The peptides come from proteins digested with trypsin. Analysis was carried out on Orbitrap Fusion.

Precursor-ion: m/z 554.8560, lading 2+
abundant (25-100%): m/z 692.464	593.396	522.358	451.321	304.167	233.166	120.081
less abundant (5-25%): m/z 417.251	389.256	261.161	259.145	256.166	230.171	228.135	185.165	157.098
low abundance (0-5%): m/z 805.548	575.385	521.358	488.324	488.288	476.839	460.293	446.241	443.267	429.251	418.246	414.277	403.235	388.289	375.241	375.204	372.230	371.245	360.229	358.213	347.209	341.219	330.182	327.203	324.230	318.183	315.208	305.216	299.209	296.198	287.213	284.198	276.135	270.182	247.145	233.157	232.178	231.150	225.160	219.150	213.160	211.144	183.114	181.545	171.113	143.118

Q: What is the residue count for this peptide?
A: The peptide is 8 residues long.

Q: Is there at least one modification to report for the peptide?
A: Yes: a TMTpro tag on K8.

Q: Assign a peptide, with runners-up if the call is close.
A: GVFIVAAK[TMTpro] (99%)

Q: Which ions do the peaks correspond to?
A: imm. F at 120.081, b3 at 304.167, y3 at 593.396, y2 at 522.358, y1 at 451.321, y4 at 692.464, internal FI-CO at 233.166, internal FI at 261.161, b2 at 157.098, b4 at 417.251, a4 at 389.256, internal IV-CO at 185.165, tag ion at 305.216, internal IV at 213.160, internal VFI at 360.229, y5 at 805.548, internal VA-CO at 143.118, internal VA at 171.113, internal VF at 247.145, internal VF-CO at 219.150, y3-H2O at 575.385, internal IVA at 284.198

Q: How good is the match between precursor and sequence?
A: Taking 554.8561 as the calculated m/z, the error equals -0.2 ppm.

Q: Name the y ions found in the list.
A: y1, y2, y3, y4 and y5.

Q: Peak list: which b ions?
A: b2, b3 and b4.

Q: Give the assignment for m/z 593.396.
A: At m/z 593.396: y3, corresponding to the last 3 residues (AAK), charge 1+.